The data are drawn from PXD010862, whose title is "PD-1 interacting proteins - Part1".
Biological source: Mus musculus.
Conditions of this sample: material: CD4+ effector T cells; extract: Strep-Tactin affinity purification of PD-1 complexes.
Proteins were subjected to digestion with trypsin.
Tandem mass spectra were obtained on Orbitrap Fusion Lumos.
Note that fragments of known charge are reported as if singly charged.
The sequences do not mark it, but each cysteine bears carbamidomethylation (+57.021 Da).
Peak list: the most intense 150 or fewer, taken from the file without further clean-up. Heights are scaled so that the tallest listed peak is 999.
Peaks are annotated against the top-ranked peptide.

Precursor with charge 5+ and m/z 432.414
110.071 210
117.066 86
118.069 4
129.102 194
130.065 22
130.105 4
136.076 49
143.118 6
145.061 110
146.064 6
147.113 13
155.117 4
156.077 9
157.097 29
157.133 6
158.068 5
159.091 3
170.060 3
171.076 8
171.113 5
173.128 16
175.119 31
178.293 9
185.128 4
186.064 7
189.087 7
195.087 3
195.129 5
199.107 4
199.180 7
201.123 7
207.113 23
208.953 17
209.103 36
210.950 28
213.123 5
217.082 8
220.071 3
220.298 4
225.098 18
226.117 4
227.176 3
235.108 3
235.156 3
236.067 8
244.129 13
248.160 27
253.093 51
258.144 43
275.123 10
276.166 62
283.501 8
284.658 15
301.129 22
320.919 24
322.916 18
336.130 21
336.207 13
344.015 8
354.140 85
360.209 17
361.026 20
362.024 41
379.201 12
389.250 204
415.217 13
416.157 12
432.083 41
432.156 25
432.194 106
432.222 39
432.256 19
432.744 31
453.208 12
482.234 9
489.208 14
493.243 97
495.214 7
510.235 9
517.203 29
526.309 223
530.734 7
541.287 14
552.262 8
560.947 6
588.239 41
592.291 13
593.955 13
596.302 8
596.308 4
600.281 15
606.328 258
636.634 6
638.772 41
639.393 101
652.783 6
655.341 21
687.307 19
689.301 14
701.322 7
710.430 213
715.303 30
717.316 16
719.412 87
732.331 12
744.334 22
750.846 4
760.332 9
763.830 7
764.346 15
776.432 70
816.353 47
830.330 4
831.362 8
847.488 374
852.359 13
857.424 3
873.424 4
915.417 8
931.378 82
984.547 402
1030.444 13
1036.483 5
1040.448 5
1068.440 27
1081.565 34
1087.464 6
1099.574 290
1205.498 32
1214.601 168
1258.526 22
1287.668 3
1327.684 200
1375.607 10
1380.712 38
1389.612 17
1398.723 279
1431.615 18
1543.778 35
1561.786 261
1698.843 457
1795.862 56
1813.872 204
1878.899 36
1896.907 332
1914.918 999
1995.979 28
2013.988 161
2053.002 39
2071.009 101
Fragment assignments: y(16) 1914.918, y(14) 1698.843, y(8) 984.547, y(7) 847.488, y(16)-H2O 1896.907, y(9) 1099.574, y(12) 1398.723, y(13) 1561.786, y(4) 526.309, y(6) 710.430, imm H 110.071, y(3) 389.250, y(15) 1813.872, y(11) 1327.684, int GV-CO 129.102, y(10) 1214.601, y(17) 2013.988, b(2) 145.061, y(18) 2071.009, y(5) 639.393, a(2) 117.066, int TDH 354.140, y(2) 276.166, y(15)-H2O 1795.862, int DH 253.093, imm Y 136.076, int GVT 258.144, y(18)-H2O 2053.002, y(12)-H2O 1380.712, int HA 209.103, y(13)-H2O 1543.778, y(9)-H2O 1081.565, y(1) 175.119, int GV 157.097, int TDHY 517.203, y(17)-H2O 1995.979, int YA-CO 207.113, int HY 301.129, y(11)-H2O^2 655.341, int TDH-H2O 336.130, int DH-CO 225.098, int VT-CO 173.128, y(9)-H2O^2 541.287, b(3) 244.129, int DHY 416.157, a(7) 732.331, int VTDH 453.208, int HH 275.123, b(7) 760.332, int TD 217.082, b(8) 831.362, int TD-CO 189.087, int VT 201.123, int AL-CO 157.133, b(2) 13C 146.064, y(3)^2 195.129, int AL 185.128, a(2) 13C 118.069, int GV-CO 13C 130.105, b(3)-H2O 226.117, int YA 235.108
Peptide call: SGVTDHYALDDHHALHLTR (confidence 0.99)
PTMs: none; Theoretical neutral mass: 2157.0352 Da; Bonds covered: 18 of 18; Species: Mus musculus; Observed mass: 2157.034 Da